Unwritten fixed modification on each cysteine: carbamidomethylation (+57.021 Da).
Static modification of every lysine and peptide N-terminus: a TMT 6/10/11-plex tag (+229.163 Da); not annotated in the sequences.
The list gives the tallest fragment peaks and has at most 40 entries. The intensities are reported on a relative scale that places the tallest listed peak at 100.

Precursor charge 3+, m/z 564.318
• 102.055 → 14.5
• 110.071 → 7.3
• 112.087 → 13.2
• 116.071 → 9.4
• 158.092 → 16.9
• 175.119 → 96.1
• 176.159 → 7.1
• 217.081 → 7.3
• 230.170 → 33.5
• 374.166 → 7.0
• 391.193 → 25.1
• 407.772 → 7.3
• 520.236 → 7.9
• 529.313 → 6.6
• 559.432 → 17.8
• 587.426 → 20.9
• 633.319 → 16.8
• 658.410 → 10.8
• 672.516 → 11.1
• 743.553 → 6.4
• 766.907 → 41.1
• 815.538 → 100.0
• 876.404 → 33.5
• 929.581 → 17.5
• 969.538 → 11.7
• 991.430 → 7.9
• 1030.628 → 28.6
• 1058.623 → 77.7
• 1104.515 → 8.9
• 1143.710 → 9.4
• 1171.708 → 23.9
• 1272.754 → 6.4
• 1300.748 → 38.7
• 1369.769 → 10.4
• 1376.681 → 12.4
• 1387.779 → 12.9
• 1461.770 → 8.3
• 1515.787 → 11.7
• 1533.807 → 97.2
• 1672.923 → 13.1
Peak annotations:
175.119  y1 +R
391.193  y3 +SE
520.236  y4 +E
633.319  y5 +I
876.404  y7 +NE
991.430  y8 +D
1104.515  y9 +L
587.426  b1 +K
815.538  b3 +LD
929.581  b4 +N
1058.623  b5 +E
1171.708  b6 +I
1300.748  b7 +E
1387.779  b8 +S
158.092  y1-NH3
374.166  y3-NH3
1369.769  b8-H2O
559.432  a1
672.516  a2
1030.628  a5
1143.710  a6
1272.754  a7
217.081  int ES
102.055  imm. E
112.087  imm. R-NH3
230.170  intact tag
Match: KLDNEIESER
Chance of being right: 0.99
Mods: only the fixed ones | Formula: C66[13C]8H125N17[15N]2O25 | Calculated monoisotopic mass: 1689.9303 Da | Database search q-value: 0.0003 | Protein match: Laminin subunit gamma-1 (NEMVEDRAFT_v1g119462, A7SIF3) | Organism: Nematostella vectensis | Measured neutral mass: 1689.932 Da | Order not fixed by the main ion series: none

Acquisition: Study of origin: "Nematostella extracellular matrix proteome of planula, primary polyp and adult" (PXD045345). Sample source (organism): Nematostella vectensis. Experimental condition: material: decellularized mesoglea (extracellular matrix). The sample was digested using trypsin. Spectra were acquired on Q Exactive.